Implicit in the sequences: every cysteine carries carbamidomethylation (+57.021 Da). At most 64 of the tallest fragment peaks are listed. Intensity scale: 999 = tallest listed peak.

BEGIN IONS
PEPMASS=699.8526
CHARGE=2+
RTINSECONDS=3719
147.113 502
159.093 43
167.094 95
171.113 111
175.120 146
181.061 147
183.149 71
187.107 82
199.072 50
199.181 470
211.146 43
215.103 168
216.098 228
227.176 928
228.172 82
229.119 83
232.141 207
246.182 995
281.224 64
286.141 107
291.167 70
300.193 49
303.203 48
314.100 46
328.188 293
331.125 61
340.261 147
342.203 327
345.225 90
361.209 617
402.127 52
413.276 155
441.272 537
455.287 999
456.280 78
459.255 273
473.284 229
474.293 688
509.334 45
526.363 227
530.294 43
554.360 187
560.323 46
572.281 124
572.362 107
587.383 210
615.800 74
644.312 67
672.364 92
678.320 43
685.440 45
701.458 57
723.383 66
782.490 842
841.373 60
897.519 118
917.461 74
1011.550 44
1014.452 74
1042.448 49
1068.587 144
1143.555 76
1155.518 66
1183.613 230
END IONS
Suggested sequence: SQDGNDPIVQIGR [near certain]
Elemental formula: C57H95N19O22 | Precursor error: +0.5 ppm | Backbone bonds with an ion: 10 of 12 | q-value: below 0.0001 | Protein's organism: Bombyx mori | Precursor neutral mass: 1397.691 Da | Stretches of unproven order: S1-Q2, I8-V9
Annotated peaks: 175.12 (y1), 199.07 (b2-NH3), 216.10 (b2), 232.14 (y2), 314.10 (b3-NH3), 331.13 (b3), 345.23 (y3), 402.13 (int(DGND)), 473.28 (y4), 685.44 (y6), 782.49 (y7), 897.52 (y8), 1011.55 (y9), 1068.59 (y10), 1183.61 (y11)

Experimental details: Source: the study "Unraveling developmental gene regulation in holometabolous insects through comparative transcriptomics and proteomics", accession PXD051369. Material from Bombyx mori was analysed. The sample: material: whole animal; time: pupa, day 3 post-pupation; stage: pupa. Cleavage enzyme: trypsin. Instrument: Orbitrap Exploris 480; fragmentation: HCD.